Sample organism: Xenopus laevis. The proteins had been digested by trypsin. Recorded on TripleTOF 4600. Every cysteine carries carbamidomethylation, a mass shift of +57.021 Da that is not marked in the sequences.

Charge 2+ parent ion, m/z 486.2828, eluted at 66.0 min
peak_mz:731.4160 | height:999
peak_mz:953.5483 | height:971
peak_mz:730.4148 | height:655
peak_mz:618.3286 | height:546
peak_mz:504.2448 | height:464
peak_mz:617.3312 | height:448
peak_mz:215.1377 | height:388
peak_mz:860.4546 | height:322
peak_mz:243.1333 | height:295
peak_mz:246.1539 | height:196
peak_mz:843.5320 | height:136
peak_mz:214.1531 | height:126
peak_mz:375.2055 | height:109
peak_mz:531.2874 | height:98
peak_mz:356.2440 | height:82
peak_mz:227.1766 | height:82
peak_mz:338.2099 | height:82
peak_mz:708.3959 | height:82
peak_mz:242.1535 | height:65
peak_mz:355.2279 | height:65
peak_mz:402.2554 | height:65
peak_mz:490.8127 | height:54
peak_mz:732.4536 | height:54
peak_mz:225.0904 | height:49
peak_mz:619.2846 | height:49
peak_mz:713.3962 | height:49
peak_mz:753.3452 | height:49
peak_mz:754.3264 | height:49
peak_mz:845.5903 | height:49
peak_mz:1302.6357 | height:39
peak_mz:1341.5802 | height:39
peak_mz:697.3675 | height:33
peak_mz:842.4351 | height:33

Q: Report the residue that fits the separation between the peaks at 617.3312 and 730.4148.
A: gap=113.0836; residue=leucine or isoleucine (L/I); residue mass=113.0841

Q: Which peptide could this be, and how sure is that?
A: {"QLLIEEAR": "almost certain"}

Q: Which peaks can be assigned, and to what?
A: {"y2+": 246.1539, "y3+": 375.2055, "y4+": 504.2448, "y5+": 617.3312, "y6+": 730.4148, "b2+": 242.1535, "b3+": 355.2279, "y6-NH3+": 713.3962, "b3-NH3+": 338.2099, "b6-H2O+": 708.3959, "a2+": 214.1531}

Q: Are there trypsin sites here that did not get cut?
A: Zero.

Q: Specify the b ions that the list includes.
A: b2 and b3.

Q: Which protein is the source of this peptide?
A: Glucosidase 2 subunit beta (prkcsh.S, Q6GLZ2), residues 145 to 152 (not unique: other genes encoding it, 2).